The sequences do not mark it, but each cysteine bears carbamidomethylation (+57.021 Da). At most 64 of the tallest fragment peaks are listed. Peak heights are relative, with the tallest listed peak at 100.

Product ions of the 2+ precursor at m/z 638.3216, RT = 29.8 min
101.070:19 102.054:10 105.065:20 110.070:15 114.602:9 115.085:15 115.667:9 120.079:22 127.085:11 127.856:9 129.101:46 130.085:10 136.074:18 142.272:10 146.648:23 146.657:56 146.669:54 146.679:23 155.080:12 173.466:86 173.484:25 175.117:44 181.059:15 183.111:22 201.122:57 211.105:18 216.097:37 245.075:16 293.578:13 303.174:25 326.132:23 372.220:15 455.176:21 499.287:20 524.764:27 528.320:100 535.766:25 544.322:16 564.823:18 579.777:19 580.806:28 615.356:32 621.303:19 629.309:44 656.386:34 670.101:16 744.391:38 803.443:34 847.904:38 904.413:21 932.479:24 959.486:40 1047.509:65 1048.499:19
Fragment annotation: y4 (528.32), y8 (1047.51), a2 (201.12), prec-18(2+) (629.31), y1 (175.12), y6 (803.44), y7 (932.48), b3-18 (326.13), immonium F (120.08), b4-18 (455.18), immonium Q (101.07), b2-18 (211.11), a1 (102.05)
ID: EVDEFQPQKR (confidence 0.99)
Chemical formula: C55H86N16O19 | Theoretical neutral mass: 1274.6255 Da | Precursor error: +2.5 ppm | Intensity explained: 32% | Precursor neutral mass: 1274.629 Da | Order taken from the database: E1-V2, F5-Q6, P7-K9

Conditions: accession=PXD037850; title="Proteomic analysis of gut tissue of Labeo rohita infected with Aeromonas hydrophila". Sample source (organism): Labeo rohita. Conditions of this sample: material: intestine tissue; treatment: vehicle (PBS injection); time: 48 hours post infection. Protease used: trypsin. The mass spectrometer used was Orbitrap Fusion, with HCD as the fragmentation method.